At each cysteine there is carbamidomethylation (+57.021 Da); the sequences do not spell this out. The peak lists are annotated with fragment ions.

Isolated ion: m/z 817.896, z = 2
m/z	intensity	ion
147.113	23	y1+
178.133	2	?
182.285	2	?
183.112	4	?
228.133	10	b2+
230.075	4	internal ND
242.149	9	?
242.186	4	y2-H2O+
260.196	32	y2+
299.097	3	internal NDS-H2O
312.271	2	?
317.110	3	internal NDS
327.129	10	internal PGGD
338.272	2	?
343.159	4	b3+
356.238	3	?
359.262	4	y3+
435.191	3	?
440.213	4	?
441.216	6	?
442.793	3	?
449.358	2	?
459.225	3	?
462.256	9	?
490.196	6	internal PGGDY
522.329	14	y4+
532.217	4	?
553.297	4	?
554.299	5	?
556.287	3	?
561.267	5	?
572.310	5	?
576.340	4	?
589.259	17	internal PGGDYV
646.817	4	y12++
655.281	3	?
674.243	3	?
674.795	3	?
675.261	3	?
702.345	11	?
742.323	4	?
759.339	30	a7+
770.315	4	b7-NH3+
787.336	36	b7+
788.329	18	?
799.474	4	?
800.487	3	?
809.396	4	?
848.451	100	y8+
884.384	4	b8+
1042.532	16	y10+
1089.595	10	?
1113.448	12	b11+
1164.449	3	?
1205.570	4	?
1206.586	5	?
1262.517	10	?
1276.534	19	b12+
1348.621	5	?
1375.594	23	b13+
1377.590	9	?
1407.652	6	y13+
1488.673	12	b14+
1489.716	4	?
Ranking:
1) INDSYGHPGGDYVLK	near certain, 99%
Mods: none
Chemical formula: C73H107N19O24
Intensity explained: 67%
Cleavages seen: 9 of 14
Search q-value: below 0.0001
Source protein: diguanylate cyclase (B9G79_14755, A0A1Z3NB86)
Position in protein: 192-206
Organism: Bdellovibrio bacteriovorus
Precursor neutral mass: 1633.777 Da

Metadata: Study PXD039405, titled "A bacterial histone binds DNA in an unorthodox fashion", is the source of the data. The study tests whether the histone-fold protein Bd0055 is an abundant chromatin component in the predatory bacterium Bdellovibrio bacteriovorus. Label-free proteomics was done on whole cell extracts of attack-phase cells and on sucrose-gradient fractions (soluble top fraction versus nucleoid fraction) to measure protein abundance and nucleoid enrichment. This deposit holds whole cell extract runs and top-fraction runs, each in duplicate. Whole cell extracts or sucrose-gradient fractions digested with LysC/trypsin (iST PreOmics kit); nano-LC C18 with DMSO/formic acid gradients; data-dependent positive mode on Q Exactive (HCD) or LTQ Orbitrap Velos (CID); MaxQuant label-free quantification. Sample conditions: organism: Bdellovibrio bacteriovorus; material: cells; extract: whole cell extract; method: Q Exactive, HCD, 120 min gradient. The proteins were cleaved with trypsin. Dissociation method: HCD.